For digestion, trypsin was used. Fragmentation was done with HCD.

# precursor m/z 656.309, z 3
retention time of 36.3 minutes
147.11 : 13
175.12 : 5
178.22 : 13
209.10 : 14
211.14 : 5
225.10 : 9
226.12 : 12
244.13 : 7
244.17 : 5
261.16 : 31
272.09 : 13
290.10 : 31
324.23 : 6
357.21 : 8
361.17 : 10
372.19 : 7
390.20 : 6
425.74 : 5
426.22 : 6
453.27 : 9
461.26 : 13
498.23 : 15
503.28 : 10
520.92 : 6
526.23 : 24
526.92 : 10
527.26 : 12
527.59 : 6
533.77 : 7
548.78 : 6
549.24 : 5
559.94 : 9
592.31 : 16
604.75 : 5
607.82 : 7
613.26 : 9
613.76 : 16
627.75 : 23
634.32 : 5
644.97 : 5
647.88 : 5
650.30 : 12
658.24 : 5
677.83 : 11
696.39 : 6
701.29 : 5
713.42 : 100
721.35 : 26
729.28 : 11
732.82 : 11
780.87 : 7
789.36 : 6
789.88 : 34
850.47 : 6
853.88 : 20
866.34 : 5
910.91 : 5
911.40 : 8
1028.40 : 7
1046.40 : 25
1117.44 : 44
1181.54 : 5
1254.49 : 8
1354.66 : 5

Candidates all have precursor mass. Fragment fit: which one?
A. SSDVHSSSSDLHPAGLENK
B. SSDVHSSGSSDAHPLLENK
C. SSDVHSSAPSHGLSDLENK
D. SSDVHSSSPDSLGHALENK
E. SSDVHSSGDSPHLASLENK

The peptide is SSDVHSSGSSDAHPLLENK (B). Matched b and y ions stand at 16 for A, 25 for B, 16 for C, 16 for D and 16 for E.

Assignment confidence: 99%
Peak labels: 713.42 y6; 1117.44 b12; 789.88 y15²⁺; 290.10 b3; 261.16 y2; 721.35 y14²⁺; 1046.40 b11; 526.23 b5; 627.75 b13²⁺; 853.88 b17²⁺; 498.23 a5; 209.10 int(AH); 272.09 b3-H2O; 461.26 y8²⁺; 147.11 y1; 650.30 parent-H2O³⁺; 732.82 b15²⁺; 677.83 y13²⁺; 503.28 y4; 225.10 int(HS); 453.27 int(PLLE); 613.26 b6; 559.94 y16³⁺; 1254.49 b13; 357.21 y6²⁺; 911.40 b18²⁺ M+1; 780.87 y15-H2O²⁺; 372.19 y3-H2O; 244.13 y2-NH3; 1028.40 b11-H2O; 789.36 b16²⁺; 324.23 int(PLL); 850.47 y7; 390.20 y3; 696.39 y6-NH3; 425.74 y7²⁺; 910.91 b18²⁺; 1354.66 y13; 634.32 y12²⁺; 211.14 int(PL)